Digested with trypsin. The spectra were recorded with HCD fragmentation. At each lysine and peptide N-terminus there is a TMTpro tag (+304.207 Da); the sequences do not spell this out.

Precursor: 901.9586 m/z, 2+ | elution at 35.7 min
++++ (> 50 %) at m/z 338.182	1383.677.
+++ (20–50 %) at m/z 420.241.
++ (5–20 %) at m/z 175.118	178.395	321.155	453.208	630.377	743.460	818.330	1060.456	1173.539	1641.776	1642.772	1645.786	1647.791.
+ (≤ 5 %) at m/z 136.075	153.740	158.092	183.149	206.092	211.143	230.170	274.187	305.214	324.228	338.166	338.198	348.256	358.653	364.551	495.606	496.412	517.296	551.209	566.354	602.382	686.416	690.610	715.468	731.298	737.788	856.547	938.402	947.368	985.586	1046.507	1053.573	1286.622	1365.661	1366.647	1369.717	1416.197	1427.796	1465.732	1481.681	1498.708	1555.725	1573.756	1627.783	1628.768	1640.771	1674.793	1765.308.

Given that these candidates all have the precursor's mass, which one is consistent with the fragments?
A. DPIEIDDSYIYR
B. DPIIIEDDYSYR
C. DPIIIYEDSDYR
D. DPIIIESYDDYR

Option D.

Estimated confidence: 99%
Matched peaks:
Imm-Y 136.075
y1-NH3 158.092
y1 175.118
int(PI-CO) 183.149
int(PI) 211.143
whole tag 305.214
y2-NH3 321.155
int(PII) 324.228
y2 338.182
b1 420.241
y3 453.208
b2 517.296
y4-NH3 551.209
int(PIIIE) 566.354
a3 602.382
b3 630.377
a4 715.468
y5 731.298
b4 743.460
y6 818.330
b5 856.547
y7 947.368
b6 985.586
y8 1060.456
y9 1173.539
y10 1286.622
y11-H2O 1365.661
y11-NH3 1366.647
y11 1383.677
b10 1465.732